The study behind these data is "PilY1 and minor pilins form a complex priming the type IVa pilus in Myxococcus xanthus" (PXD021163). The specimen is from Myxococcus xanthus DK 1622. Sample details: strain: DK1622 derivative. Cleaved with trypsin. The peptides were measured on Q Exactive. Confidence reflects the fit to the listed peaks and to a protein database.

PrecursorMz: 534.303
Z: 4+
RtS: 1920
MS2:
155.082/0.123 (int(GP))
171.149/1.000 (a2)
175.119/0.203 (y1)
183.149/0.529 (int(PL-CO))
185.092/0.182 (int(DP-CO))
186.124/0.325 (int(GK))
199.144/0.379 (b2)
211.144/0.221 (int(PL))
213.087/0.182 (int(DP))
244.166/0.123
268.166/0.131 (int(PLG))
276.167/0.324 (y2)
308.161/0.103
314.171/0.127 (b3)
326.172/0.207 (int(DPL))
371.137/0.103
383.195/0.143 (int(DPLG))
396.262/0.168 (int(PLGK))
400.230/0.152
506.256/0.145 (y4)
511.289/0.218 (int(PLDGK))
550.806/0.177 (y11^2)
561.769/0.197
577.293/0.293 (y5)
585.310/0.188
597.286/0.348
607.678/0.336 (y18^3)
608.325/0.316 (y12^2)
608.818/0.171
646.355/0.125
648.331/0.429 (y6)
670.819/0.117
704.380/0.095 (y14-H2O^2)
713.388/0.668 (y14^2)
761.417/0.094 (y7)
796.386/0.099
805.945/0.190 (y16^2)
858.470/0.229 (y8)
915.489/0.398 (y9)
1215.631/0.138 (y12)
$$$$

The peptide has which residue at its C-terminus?
Arginine, i.e. R.

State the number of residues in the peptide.
A total of 21 residues.

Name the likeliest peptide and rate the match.
VVDPLGKPLDGKGPIAATETR
Chance of being right: 99%
Other possibilities: none in contention